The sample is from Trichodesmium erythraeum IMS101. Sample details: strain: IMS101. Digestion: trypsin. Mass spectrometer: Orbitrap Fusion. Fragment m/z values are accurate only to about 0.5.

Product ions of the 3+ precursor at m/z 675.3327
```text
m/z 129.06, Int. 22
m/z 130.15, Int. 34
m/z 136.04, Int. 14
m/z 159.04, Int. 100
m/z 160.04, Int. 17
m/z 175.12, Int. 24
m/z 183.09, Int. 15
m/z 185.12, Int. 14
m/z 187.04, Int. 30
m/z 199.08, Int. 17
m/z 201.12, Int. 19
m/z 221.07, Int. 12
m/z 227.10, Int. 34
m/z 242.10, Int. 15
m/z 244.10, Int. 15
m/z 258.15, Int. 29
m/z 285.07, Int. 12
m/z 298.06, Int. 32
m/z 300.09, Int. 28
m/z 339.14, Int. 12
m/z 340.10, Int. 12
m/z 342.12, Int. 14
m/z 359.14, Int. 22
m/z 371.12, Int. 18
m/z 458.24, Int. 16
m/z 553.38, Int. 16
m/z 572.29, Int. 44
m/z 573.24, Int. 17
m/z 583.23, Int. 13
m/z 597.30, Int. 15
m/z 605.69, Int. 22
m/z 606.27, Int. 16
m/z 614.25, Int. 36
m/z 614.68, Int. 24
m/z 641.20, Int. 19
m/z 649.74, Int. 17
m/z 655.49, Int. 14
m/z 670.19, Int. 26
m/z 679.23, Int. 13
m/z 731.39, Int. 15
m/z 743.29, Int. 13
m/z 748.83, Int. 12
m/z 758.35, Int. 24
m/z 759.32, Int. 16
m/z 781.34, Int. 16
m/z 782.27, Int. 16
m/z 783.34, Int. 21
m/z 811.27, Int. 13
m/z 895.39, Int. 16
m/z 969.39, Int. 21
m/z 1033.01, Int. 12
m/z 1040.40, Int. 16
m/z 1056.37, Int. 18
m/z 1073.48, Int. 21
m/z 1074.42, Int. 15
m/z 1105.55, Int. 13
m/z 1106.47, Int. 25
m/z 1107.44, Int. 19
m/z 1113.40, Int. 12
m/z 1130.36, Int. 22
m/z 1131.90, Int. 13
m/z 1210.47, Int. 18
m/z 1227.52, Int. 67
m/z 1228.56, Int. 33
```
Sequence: DALAEPEAPGSNNWNVALR [99%]
Modifications: none; Precursor error: +0.2 ppm; Share of listed intensity explained: 43%; Bonds covered: 13 of 18; From protein: Protein translocase subunit SecD (secD, Q10UU4); Organism: Trichodesmium erythraeum
Annotated peaks: 175.12 y(1) | 359.14 y(3) | 458.24 y(4) | 572.29 y(5) | 758.35 y(6) | 1073.48 y(9) | 1130.36 y(10) | 1227.52 y(11) | 614.25 y(11)++ | 649.74 y(12)++ | 187.04 b(2) | 300.09 b(3) | 371.12 b(4) | 597.30 b(6) | 342.12 y(3)-NH3 | 969.39 y(8)-NH3 | 159.04 immonium W | 573.24 y(5) M+1 | 1074.42 y(9) M+1 | 1228.56 y(11) M+1